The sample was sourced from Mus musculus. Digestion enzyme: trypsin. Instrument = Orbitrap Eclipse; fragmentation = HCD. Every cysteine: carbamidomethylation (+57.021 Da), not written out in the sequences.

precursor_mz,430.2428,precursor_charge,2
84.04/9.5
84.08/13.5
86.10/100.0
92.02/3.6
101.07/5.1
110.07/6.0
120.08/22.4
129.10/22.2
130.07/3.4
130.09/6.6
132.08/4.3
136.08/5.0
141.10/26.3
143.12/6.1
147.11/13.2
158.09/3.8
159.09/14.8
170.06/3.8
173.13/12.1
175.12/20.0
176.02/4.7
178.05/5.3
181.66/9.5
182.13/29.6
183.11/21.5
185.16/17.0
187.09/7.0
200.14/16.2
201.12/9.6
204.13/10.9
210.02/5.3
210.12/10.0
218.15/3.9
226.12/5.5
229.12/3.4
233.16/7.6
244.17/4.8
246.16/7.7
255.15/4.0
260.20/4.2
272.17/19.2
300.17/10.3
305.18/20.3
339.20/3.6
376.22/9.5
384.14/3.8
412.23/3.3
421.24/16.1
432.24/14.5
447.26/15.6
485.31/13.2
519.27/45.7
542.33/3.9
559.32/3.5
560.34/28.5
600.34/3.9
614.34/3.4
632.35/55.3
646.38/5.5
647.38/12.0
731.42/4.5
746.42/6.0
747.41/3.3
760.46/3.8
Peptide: QVLSWAR, secure
Formula: C39H62N12O10 | Calculated mass: 858.4712 Da | Backbone bonds with an ion: 6 of 6 | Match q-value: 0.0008 | Order not shown by the fragments: none
Annotated peaks:
- 86.10: immonium L/I
- 632.35: y5
- 519.27: y4
- 175.12: y1
- 200.14: a2
- 421.24: precursor-H2O²⁺
- 159.09: immonium W
- 432.24: y3
- 210.12: b2-H2O
- 84.04: immonium Q-NH3
- 246.16: y2
- 101.07: a1
- 731.42: y6
- 158.09: y1-NH3
Looks chimeric with: LWIAATGK (2+, m/z 430.26): y1 147.11, y2 204.13, b2 300.17, y3 305.18, y4 376.22, y5 447.26, y6 560.34, y7 746.42